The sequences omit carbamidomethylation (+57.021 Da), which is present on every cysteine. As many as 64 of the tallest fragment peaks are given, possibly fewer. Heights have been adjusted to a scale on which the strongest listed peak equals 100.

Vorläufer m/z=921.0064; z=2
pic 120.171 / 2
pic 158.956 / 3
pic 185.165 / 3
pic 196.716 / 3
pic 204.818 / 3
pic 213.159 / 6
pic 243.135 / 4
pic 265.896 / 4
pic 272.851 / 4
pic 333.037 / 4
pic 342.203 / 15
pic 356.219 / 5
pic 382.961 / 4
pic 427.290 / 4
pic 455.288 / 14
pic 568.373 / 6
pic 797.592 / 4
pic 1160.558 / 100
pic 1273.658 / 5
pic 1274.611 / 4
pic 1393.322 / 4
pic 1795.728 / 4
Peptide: VIELLLPFASPEDLER, 90%
Elemental formula: C85H137N19O26
Calculated monoisotopic mass: 1839.9982 Da
Mass error: +0.0 ppm
Share of listed intensity explained: 79%
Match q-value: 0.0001
Protein match: Nucleolar protein 9 (LOC113494430, A0A7E5VJV3)
Location: 93-108
Observed mass: 1839.998 Da
Stretches of unproven order: V1-I2, P7-R16
Ions assigned: y10 (1160.558), y11 (1273.658), b2 (213.159), b3 (342.203), b4 (455.288), b5 (568.373), a2 (185.165), a4 (427.290), int(IE) (243.135), int(IEL) (356.219)

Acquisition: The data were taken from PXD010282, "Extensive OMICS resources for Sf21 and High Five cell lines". Species listed for the study: Spodoptera frugiperda and Trichoplusia ni. Experimental condition: strain: High Five; material: cells; extract: tryptic peptides, high pH reversed-phase prefractionated; method: MaxQuant Andromeda peak list, HCD FTMS. Digestion was done with trypsin. Multiply charged fragments may be listed at their singly charged m/z, since the data were charge-deconvoluted.